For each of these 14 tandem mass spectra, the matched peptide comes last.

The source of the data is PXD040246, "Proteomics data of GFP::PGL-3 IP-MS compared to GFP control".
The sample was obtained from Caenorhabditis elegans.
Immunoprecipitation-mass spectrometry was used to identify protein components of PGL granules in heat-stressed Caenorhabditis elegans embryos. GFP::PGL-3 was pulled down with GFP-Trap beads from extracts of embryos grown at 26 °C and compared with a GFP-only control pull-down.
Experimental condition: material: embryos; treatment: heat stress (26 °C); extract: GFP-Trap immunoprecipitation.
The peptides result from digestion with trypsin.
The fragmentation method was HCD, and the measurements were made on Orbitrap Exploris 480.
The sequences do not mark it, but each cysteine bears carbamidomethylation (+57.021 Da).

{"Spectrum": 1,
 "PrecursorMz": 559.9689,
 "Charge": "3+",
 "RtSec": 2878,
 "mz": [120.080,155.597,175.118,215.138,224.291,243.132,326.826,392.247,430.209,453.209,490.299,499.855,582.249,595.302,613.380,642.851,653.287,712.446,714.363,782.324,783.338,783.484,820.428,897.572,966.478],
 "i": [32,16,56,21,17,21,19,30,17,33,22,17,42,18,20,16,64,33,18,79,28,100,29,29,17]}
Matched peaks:
783.484	b(7)
782.324	y(6)
653.287	y(5)
175.118	y(1)
582.249	y(4)
712.446	b(6)
453.209	y(3)
120.080	imm. F
392.247	b(7)²⁺
215.138	int IE-CO
243.132	int IE
613.380	b(5)
Putative peptide: VFRPLVAIEAEYDR
Confidence: 0.99
Matched intensity: 67%
Bond coverage: 8 of 13
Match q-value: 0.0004

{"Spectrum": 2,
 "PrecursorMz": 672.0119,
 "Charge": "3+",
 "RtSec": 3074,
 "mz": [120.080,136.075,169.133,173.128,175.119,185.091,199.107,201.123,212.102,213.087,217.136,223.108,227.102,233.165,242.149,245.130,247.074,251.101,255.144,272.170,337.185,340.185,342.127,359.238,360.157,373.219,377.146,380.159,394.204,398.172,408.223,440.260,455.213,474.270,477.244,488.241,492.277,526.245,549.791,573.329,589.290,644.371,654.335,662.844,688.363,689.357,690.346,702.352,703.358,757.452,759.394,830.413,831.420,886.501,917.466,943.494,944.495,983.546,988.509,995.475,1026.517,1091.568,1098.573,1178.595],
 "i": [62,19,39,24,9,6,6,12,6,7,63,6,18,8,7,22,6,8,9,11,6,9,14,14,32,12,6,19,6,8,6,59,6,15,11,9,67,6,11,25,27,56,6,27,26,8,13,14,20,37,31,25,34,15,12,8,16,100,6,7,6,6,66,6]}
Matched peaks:
120.080	imm. F
759.394	y(7)
589.290	y(5)
662.844	y(14)²⁺
688.363	y(6)
173.128	a(2)
690.346	b(6)
201.123	b(2)
373.219	y(3)
917.466	y(9)
272.170	y(2)
255.144	y(2)-NH3
488.241	y(4)
175.119	y(1)
242.149	int AAV
654.335	y(14)-NH3²⁺
337.185	int PPAA
1026.517	b(10)
377.146	int FDN
988.509	y(10)
408.223	int PPAAA
Putative peptide: SIFDNLPPAAASAAVTDTPR
Confidence: 0.99
Matched intensity: 26%
Bond coverage: 11 of 19
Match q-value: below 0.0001

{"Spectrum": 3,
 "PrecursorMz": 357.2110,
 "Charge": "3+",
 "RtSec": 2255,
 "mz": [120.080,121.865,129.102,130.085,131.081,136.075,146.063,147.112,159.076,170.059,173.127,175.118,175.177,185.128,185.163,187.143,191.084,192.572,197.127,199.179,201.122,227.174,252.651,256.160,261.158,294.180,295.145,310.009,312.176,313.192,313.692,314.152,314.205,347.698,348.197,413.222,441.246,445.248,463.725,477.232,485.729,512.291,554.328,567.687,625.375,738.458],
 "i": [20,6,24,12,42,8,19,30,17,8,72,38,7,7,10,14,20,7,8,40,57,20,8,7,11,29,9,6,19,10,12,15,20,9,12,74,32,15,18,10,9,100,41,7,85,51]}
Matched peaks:
512.291	y(4)
625.375	y(5)
413.222	y(3)
738.458	y(6)
175.118	y(1)
314.205	int SLL
191.084	a(2)
312.176	y(2)
445.248	b(4)
314.152	b(3)-H2O
313.192	y(5)²⁺
Putative peptide: MSLLIVTHR
Confidence: 0.99
Matched intensity: 41%
Bond coverage: 6 of 8
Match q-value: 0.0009

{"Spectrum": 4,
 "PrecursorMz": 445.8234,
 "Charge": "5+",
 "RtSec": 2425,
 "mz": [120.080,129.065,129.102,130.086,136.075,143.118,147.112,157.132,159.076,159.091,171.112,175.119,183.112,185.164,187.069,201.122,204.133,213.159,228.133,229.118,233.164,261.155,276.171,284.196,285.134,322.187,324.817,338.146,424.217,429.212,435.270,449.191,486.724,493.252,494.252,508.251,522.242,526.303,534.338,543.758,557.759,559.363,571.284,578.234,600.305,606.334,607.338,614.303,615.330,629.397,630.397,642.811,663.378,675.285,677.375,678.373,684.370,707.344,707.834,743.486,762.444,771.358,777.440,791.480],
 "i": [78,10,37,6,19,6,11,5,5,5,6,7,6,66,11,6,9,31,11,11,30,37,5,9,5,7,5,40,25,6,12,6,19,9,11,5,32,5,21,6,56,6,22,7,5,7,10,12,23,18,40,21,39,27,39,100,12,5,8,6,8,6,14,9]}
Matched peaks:
120.080	imm. F
557.759	b(10)²⁺
129.102	y(1)-H2O
261.155	y(3)
522.242	b(9)²⁺
424.217	y(4)
571.284	y(5)
642.811	b(12)²⁺
486.724	b(8)²⁺
136.075	imm. Y
684.370	y(6)
614.303	b(11)²⁺
147.112	y(1)
204.133	y(2)
429.212	b(7)²⁺
771.358	b(14)²⁺
130.086	y(1)-NH3
285.134	b(2)
324.817	b(8)³⁺
Putative peptide: HFNAHHLDAALGEQLFYGGK
Confidence: 0.99
Matched intensity: 37%
Bond coverage: 13 of 19
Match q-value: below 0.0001

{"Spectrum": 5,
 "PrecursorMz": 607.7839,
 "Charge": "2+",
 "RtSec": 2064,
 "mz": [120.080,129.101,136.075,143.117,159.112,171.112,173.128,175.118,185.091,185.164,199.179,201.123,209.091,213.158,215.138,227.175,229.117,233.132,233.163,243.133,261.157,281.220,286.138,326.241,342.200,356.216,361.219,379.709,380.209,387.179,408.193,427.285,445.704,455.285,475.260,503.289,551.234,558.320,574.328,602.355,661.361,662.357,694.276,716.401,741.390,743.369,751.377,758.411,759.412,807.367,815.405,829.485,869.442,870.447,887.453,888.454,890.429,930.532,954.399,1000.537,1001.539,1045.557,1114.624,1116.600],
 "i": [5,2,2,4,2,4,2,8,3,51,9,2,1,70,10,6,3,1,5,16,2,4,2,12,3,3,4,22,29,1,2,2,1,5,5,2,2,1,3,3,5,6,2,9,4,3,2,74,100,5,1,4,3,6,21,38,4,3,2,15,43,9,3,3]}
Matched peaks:
175.118	y(1)
807.367	y(6)
233.163	a(2)
120.080	imm. F
954.399	y(7)
694.276	y(5)
408.193	b(3)
551.234	y(8)²⁺
261.157	b(2)
Putative peptide: LFM[Oxidation]LEM[Oxidation]QDR
Confidence: 0.90
Matched intensity: 5%
Bond coverage: 5 of 8
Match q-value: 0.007

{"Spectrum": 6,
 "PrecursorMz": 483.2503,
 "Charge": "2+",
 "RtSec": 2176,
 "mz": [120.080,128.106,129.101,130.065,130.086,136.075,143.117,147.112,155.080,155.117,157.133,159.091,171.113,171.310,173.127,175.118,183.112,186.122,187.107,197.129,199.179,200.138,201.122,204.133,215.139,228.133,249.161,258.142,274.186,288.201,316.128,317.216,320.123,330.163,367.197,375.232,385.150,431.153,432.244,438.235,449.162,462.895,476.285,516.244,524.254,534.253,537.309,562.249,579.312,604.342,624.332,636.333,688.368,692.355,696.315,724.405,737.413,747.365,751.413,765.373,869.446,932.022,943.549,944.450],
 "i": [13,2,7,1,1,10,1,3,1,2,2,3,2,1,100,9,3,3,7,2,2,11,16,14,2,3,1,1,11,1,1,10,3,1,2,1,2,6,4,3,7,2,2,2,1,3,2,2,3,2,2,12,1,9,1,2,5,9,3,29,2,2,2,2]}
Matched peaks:
173.127	a(2)
765.373	y(7)
201.122	b(2)
204.133	y(2)
120.080	imm. F
636.333	y(6)
317.216	y(3)
747.365	y(7)-H2O
187.107	y(2)-NH3
129.101	y(1)-H2O
449.162	int EGFD
432.244	y(4)
147.112	y(1)
534.253	b(5)
320.123	int GFD
183.112	b(2)-H2O
579.312	y(5)
186.122	y(2)-H2O
171.113	int IG
516.244	b(5)-H2O
143.117	int IG-CO
130.086	y(1)-NH3
330.163	b(3)
Putative peptide: SIEGFDIGK
Confidence: 0.99
Matched intensity: 67%
Bond coverage: 7 of 8
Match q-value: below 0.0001

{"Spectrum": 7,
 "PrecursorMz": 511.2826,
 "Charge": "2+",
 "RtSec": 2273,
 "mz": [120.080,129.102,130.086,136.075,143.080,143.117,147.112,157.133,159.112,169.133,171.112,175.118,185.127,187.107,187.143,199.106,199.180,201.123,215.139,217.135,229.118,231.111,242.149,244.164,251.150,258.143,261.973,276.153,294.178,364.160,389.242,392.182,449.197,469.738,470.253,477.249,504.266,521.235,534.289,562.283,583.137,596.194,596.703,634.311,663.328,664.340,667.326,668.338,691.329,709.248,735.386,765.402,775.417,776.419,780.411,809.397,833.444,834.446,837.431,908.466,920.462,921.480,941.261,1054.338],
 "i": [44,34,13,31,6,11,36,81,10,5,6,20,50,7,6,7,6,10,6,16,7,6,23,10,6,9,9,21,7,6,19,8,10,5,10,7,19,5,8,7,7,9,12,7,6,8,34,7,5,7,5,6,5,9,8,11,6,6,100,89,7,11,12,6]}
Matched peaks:
837.431	y(7)
908.466	y(8)
157.133	a(2)
185.127	b(2)
147.112	y(1)
129.102	y(1)-H2O
667.326	y(5)
136.075	imm. Y
242.149	b(3)
276.153	y(2)
504.266	y(4)
130.086	y(1)-NH3
143.117	int GL-CO
201.123	int DL-CO
258.143	y(2)-H2O
392.182	int LYD
780.411	y(6)
229.118	int DL
171.112	int GL
Putative peptide: IAGLYDLEK
Confidence: 0.99
Matched intensity: 60%
Bond coverage: 7 of 8
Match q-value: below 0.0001

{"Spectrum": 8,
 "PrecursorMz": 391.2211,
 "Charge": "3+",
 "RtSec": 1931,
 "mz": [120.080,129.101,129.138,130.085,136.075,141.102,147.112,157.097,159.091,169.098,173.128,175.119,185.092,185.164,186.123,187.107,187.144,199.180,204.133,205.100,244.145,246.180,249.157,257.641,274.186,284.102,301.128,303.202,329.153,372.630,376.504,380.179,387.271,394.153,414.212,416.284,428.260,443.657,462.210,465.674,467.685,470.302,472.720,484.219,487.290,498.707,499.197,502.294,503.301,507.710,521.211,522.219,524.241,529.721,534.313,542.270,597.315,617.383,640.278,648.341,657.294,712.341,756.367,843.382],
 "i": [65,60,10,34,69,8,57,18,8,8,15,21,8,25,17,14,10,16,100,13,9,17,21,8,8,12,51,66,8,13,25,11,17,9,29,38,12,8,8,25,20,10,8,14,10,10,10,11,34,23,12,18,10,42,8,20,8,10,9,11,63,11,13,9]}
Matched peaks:
204.133	y(2)
136.075	imm. Y
303.202	y(3)
657.294	b(5)
129.101	y(1)-H2O
147.112	y(1)
301.128	b(2)
416.284	y(4)
130.085	y(1)-NH3
414.212	b(3)
542.270	b(4)
157.097	int VG
186.123	y(2)-H2O
187.107	y(2)-NH3
756.367	b(6)
329.153	b(5)²⁺
Putative peptide: YHLQDVIVGK
Confidence: 0.99
Matched intensity: 48%
Bond coverage: 8 of 9
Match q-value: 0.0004

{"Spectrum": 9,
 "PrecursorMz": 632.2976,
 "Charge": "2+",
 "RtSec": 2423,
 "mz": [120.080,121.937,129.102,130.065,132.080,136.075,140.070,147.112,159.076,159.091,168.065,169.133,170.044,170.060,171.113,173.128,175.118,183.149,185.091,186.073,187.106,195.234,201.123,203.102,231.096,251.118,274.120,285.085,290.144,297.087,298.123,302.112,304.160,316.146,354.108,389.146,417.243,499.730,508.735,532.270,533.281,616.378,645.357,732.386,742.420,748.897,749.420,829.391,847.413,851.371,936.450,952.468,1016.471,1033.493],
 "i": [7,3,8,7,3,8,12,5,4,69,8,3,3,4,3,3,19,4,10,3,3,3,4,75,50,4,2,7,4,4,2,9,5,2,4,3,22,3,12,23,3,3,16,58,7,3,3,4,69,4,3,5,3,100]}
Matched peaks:
1033.493	y(8)
203.102	a(2)
159.091	imm. W
847.413	y(7)
732.386	y(6)
231.096	b(2)
532.270	y(4)
417.243	y(3)
175.118	y(1)
645.357	y(5)
508.735	y(8)-NH3²⁺
302.112	int WD
304.160	y(2)
201.123	int SI
829.391	y(7)-H2O
1016.471	y(8)-NH3
173.128	int SI-CO
389.146	int WDS
316.146	int DSI
Putative peptide: TEWDSIDLER
Confidence: 0.99
Matched intensity: 77%
Bond coverage: 8 of 9
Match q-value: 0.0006

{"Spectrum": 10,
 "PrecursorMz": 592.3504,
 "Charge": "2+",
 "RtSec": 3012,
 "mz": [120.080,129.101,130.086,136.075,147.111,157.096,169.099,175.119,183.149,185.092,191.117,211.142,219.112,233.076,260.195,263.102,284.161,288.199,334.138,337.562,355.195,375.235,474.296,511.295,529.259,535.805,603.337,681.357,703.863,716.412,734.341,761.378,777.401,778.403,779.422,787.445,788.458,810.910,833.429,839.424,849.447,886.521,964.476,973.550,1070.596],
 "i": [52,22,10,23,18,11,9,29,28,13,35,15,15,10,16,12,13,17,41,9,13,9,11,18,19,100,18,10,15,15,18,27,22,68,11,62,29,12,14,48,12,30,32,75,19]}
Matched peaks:
535.805	y(10)²⁺
973.550	y(9)
787.445	y(7)
886.521	y(8)
183.149	a(2)
129.101	y(1)-H2O
1070.596	y(10)
147.111	y(1)
603.337	y(5)
260.195	y(2)
211.142	b(2)
716.412	y(6)
355.195	int PSVA
130.086	y(1)-NH3
Putative peptide: LPSVALDEVLK
Confidence: 0.99
Matched intensity: 40%
Bond coverage: 8 of 10
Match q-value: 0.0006

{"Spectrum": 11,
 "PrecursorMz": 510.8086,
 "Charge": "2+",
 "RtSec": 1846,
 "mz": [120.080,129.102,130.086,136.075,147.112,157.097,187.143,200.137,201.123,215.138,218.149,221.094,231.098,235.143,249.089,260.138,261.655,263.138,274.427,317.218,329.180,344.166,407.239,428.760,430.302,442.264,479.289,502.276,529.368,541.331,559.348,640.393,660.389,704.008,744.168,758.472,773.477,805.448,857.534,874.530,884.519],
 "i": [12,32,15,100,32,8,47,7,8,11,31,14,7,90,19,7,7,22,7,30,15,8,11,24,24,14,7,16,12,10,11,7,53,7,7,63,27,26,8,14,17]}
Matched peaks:
136.075	imm. Y
235.143	a(2)
758.472	y(7)
147.112	y(1)
129.102	y(1)-H2O
218.149	y(2)
317.218	y(3)
430.302	y(4)
263.138	b(2)
130.086	y(1)-NH3
329.180	int VTQ
442.264	int TQVL
529.368	y(5)
857.534	y(8)
201.123	y(2)-NH3
200.137	y(2)-H2O
640.393	y(6)-NH3
Putative peptide: YVTQVLVAK
Confidence: 0.99
Matched intensity: 57%
Bond coverage: 7 of 8
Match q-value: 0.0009

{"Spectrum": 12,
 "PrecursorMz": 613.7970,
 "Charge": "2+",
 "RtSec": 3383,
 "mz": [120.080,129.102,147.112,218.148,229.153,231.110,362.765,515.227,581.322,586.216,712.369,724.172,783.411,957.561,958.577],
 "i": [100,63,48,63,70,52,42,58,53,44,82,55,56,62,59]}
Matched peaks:
120.080	imm. F
712.369	y(6)
129.102	y(1)-H2O
218.148	y(2)
515.227	b(5)
783.411	y(7)
581.322	y(5)
231.110	a(2)
147.112	y(1)
Putative peptide: [Gln->pyro-Glu]-QFANAMSYLAK
Confidence: 0.99
Matched intensity: 63%
Bond coverage: 5 of 10
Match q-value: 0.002

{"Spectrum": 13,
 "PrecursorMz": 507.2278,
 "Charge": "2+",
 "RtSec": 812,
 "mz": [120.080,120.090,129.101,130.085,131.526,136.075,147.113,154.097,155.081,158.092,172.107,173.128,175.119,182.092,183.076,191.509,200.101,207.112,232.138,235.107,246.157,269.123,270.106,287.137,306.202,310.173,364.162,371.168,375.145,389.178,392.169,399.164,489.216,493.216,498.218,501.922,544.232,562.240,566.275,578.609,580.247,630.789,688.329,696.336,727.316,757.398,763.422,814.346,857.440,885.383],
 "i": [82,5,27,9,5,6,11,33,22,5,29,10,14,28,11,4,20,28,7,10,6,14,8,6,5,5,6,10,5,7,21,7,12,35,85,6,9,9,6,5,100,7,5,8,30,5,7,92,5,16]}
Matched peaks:
580.247	y(5)
814.346	y(7)
498.218	p-H2O²⁺
120.080	imm. F
493.216	y(4)
727.316	y(6)
172.107	a(2)
207.112	int SF-CO
182.092	b(2)-H2O
392.169	y(3)
200.101	b(2)
885.383	y(8)
269.123	b(3)-H2O
175.119	y(1)
183.076	b(2)-NH3
235.107	int SF
562.240	y(5)-H2O
270.106	b(3)-NH3
232.138	y(2)
399.164	y(7)-NH3²⁺
364.162	y(6)²⁺
287.137	b(3)
375.145	y(3)-NH3
158.092	y(1)-NH3
Putative peptide: QASFSTCGR
Confidence: 0.99
Matched intensity: 74%
Bond coverage: 8 of 8
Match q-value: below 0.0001

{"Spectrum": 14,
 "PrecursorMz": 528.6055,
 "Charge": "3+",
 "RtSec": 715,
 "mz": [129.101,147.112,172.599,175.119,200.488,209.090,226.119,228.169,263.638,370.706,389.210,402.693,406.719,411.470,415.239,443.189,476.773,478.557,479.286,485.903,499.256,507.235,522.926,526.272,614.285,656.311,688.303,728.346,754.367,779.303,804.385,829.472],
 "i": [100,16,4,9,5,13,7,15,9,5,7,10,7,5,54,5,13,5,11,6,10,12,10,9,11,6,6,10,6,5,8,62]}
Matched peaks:
129.101	b(2)²⁺
728.346	y(12)²⁺
522.926	p-NH3³⁺
526.272	y(4)
175.119	y(1)
263.638	y(4)²⁺
389.210	y(3)
754.367	y(6)
485.903	y(12)³⁺
Putative peptide: KKDEVTEVEHVDR
Confidence: 0.90
Matched intensity: 36%
Bond coverage: 6 of 12
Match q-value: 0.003